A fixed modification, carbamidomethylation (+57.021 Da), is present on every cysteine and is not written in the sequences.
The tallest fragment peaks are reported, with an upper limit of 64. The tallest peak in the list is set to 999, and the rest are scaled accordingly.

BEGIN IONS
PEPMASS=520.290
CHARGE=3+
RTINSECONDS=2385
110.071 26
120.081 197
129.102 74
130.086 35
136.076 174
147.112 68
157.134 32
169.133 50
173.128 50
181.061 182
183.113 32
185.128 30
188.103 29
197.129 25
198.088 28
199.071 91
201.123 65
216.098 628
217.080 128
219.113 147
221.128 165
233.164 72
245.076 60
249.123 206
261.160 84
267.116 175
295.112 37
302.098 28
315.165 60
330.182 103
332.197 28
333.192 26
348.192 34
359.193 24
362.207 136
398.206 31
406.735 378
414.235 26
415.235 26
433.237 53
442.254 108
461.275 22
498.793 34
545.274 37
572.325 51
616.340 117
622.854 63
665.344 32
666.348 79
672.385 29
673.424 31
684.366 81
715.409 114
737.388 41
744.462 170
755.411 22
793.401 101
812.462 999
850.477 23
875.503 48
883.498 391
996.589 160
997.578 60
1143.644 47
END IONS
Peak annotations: 120.081: imm(F), 129.102: y1-18, 130.086: y1-17, 147.112: y1, 157.134: int. LA-28, 169.133: int. PV-28, 173.128: int. VT-28, 183.113: int. VT-18, 185.128: int. LA, 188.103: a2, 197.129: int. PV, 198.088: b2-18, 199.071: b2-17, 201.123: int. VT, 216.098: b2, 221.128: int. TF-28, 233.164: int. FL-28, 249.123: int. TF, 261.160: int. FL, 315.165: b3, 330.182: int. VTF-18, 332.197: int. FLA, 348.192: int. VTF, 359.193: y3, 362.207: int. TFL, 398.206: b4-18, 406.735: y7^2+, 442.254: y8^2+, 461.275: int. VTFL, 498.793: y9^2+, 545.274: b5-18, 572.325: y10^2+, 616.340: y5, 622.854: y11^2+, 672.385: y12^2+, 715.409: y6, 812.462: y7, 883.498: y8, 996.589: y9, 1143.644: y10
Peptide call: SQVTFLAPVTRPDK 0.99
Modified residues: none
Explained intensity: 74%
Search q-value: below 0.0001
Organism: Mus musculus
Neutral mass: 1557.848 Da
Order not fixed by the main ion series: S1-Q2, T10-R11, P12-D13

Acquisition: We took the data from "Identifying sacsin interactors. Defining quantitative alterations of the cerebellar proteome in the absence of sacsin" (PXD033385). Organisms in this study: Homo sapiens and Mus musculus. The sample: strain: C57BL/6; material: cerebellum; genotype: wild type; extract: whole tissue lysate (8 M urea); method: Orbitrap Exploris 480. The digesting enzyme was trypsin. Note that fragmentation was by HCD.